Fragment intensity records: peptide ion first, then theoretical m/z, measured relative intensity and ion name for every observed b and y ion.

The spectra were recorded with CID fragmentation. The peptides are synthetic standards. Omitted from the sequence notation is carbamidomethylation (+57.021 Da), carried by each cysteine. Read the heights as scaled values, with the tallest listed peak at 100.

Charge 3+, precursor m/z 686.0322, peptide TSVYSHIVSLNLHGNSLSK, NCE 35
<peaks>
234.145 3 = y2
288.155 2 = b3
303.166 1 = y6^2+
338.158 2 = b6^2+
347.229 1 = y3
371.696 13 = y7^2+
394.701 1 = b7^2+
428.238 5 = y8^2+
434.261 2 = y4
444.235 1 = b8^2+
451.219 2 = b4
485.259 7 = y9^2+
538.251 1 = b5
541.801 5 = y10^2+
544.293 1 = b10^2+
548.304 3 = y5
585.317 17 = y11^2+
601.314 5 = b11^2+
605.325 32 = y6
634.852 32 = y12^2+
675.310 6 = b6
691.394 5 = y13^2+
726.386 12 = b13^2+
742.384 34 = y7
754.896 2 = b14^2+
759.923 44 = y14^2+
788.394 11 = b7
803.439 59 = y15^2+
811.918 5 = b15^2+
855.434 10 = b16^2+
855.468 10 = y8
884.971 100 = y16^2+
887.462 9 = b8
911.976 5 = b17^2+
934.505 40 = y17^2+
969.511 10 = y9
974.494 4 = b9
978.021 5 = y18^2+
1082.595 2 = y10
1087.578 2 = b10
1169.627 8 = y11
1201.621 5 = b11
1268.696 8 = y12
1314.705 7 = b12
1381.780 1 = y13
1451.764 1 = b13
1518.839 1 = y14
</peaks>

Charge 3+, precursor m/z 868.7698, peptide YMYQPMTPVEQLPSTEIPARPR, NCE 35
<peaks>
250.159 1 = y4^2+
272.172 1 = y2
295.111 2 = b2
298.685 1 = y5^2+
355.227 1 = y6^2+
428.273 1 = y3
458.174 2 = b3
470.272 1 = y8^2+
499.310 1 = y4
562.315 1 = y10^2+
586.233 5 = b4
596.363 1 = y5
618.857 1 = y11^2+
682.886 1 = y12^2+
683.286 1 = b5
709.447 1 = y6
747.407 1 = y13^2+
796.941 1 = y14^2+
814.326 1 = b6
838.489 1 = y7
845.468 8 = y15^2+
895.992 3 = y16^2+
915.374 1 = b7
1010.038 100 = y18^2+
1012.427 1 = b8
1026.569 1 = y9
1111.495 1 = b9
1123.622 1 = y10
1167.069 1 = b20^2+
1215.595 1 = b21^2+
1221.119 1 = y21^2+
1236.706 1 = y11
1240.538 1 = b10
1364.765 1 = y12
1481.680 1 = b12
1493.807 1 = y13
1665.765 1 = b14
1766.813 1 = b15
1895.855 1 = b16
</peaks>

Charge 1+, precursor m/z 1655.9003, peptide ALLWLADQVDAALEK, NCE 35
<peaks>
484.292 9 = b4
531.314 24 = y5
597.376 20 = b5
646.341 53 = y6
668.413 48 = b6
745.409 31 = y7
783.440 31 = b7
873.468 93 = y8
911.499 55 = b8
988.495 86 = y9
1010.567 73 = b9
1059.532 49 = y10
1125.594 63 = b10
1172.616 45 = y11
1196.631 68 = b11
1267.668 100 = b12
1358.695 59 = y12
1380.752 53 = b13
1471.779 32 = y13
1509.795 27 = b14
</peaks>

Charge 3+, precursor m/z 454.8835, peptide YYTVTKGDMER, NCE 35
<peaks>
152.584 1 = y2^2+
175.119 1 = y1
218.105 1 = y3^2+
304.129 1 = y5^2+
304.162 1 = y2
327.134 15 = b2
368.176 1 = y6^2+
378.700 1 = b6^2+
407.211 1 = b7^2+
418.700 6 = y7^2+
428.182 3 = b3
435.202 9 = y3
464.724 1 = b8^2+
468.234 8 = y8^2+
518.758 100 = y9^2+
527.250 1 = b4
530.244 1 = b9^2+
550.229 1 = y4
594.766 1 = b10^2+
600.290 6 = y10^2+
607.250 2 = y5
628.298 1 = b5
735.345 1 = y6
756.393 1 = b6
813.414 1 = b7
836.393 1 = y7
928.441 1 = b8
935.461 1 = y8
</peaks>

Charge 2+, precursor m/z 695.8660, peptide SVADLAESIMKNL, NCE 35
<peaks>
246.145 1 = y2
258.145 11 = b3
353.202 1 = y6^2+
373.172 33 = b4
374.240 9 = y3
453.242 1 = y8^2+
486.256 15 = b5
505.280 1 = y4
509.784 6 = y9^2+
557.293 5 = b6
567.297 6 = y10^2+
618.364 2 = y5
630.319 100 = b12^2+
652.350 5 = y12^2+
705.396 1 = y6
773.368 1 = b8
834.439 1 = y7
886.452 2 = b9
905.476 60 = y8
1017.492 2 = b10
1018.560 78 = y9
1133.587 75 = y10
1145.587 2 = b11
1204.624 1 = y11
1259.630 1 = b12
</peaks>